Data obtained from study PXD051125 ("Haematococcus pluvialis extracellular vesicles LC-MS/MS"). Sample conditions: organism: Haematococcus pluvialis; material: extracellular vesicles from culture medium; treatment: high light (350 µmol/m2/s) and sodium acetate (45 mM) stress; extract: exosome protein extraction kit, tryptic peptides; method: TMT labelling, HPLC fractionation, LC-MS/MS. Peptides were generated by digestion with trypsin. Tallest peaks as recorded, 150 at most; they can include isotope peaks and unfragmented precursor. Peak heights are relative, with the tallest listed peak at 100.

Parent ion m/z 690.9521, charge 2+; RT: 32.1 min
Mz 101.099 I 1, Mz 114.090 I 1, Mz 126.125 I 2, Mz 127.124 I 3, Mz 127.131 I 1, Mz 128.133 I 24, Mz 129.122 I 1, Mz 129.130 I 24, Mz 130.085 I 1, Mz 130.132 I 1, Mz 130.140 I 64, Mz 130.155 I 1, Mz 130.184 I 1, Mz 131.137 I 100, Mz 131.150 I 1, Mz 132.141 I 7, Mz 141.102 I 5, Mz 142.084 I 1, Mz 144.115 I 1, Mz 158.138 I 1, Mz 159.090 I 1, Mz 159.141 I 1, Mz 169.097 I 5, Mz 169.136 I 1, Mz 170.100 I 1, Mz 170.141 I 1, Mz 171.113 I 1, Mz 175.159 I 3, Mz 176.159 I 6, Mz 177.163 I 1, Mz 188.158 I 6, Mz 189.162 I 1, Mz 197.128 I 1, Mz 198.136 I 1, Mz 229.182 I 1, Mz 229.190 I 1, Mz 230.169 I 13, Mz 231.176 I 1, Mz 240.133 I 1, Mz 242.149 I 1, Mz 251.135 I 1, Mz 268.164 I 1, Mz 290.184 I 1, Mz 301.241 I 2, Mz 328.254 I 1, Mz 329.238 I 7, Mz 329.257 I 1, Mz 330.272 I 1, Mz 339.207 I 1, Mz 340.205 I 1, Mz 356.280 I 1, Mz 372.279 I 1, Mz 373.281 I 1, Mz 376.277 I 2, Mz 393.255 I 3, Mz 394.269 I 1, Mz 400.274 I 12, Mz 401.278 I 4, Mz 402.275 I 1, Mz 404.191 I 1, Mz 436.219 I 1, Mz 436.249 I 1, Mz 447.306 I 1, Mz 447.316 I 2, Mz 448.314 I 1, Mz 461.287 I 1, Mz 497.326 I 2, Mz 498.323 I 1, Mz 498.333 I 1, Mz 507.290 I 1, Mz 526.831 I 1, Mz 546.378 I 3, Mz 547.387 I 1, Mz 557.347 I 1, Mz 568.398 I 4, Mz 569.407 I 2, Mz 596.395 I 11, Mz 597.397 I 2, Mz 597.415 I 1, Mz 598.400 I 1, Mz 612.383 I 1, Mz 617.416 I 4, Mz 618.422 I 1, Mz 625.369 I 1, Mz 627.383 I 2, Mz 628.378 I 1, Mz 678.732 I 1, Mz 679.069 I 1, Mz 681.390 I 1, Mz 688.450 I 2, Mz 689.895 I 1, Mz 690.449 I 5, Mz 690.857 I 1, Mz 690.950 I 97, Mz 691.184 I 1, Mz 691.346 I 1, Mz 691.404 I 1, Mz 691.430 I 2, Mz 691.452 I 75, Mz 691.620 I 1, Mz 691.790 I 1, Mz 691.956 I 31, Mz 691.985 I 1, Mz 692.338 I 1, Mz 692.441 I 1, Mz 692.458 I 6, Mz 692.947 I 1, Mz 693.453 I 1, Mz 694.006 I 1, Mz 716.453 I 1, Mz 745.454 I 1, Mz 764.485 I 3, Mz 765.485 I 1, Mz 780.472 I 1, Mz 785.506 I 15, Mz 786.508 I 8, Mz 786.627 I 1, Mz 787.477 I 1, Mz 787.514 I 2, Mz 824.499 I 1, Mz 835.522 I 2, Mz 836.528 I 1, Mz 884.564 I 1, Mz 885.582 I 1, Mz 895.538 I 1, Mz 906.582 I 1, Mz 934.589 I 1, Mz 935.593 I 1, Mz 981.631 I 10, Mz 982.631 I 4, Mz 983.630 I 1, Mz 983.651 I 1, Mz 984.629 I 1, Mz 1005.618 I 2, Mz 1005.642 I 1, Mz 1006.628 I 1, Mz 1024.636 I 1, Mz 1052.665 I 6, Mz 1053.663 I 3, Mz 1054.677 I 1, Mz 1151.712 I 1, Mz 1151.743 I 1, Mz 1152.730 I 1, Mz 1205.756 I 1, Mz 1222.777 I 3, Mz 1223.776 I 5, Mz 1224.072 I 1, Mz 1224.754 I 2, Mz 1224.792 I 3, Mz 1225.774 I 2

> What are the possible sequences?
1) (tmt)-VAPVPAAVAK(tmt) (high, 99%)

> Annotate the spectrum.
mz,ion
126.125,tag reporter
127.124,tag reporter
127.131,tag reporter
128.133,tag reporter
129.130,tag reporter
130.132,tag reporter
130.140,tag reporter
131.137,tag reporter
131.150,tag reporter
132.141,tag reporter iso1
141.102,int. AP-CO
169.097,int. AP
170.100,int. AP iso1
171.113,int. AV
197.128,int. PV
230.169,cleaved tag
240.133,int. PAA
242.149,int. AAV
268.164,int. APV
301.241,a1
329.238,b1
372.279,a2
373.281,a2 iso1
376.277,y1
393.255,y6(2+)
400.274,b2
401.278,b2 iso1
447.316,y2
497.326,b3
498.333,b3 iso1
526.831,y9(2+)
546.378,y3
568.398,a4
569.407,a4 iso1
596.395,b4
597.397,b4 iso1
598.400,b4 iso2
617.416,y4
618.422,y4 iso1
688.450,y5
690.950,precursor(2+)
764.485,b6
765.485,b6 iso1
785.506,y6
786.508,y6 iso1
787.514,y6 iso2
835.522,b7
836.528,b7 iso1
884.564,y7
934.589,b8
935.593,b8 iso1
981.631,y8
982.631,y8 iso1
983.630,y8 iso2
984.629,y8 iso3
1005.618,b9
1006.628,b9 iso1
1052.665,y9
1053.663,y9 iso1

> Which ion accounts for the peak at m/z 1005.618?
Ion b9 is the peak at m/z 1005.618: the first 9 residues (VAPVPAAVA), charge 1+.

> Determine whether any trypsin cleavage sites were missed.
There are none.

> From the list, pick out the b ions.
b1, b2, b3, b4, b6, b7, b8 and b9.

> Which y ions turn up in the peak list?
y1, y2, y3, y4, y5, y6, y7, y8 and y9.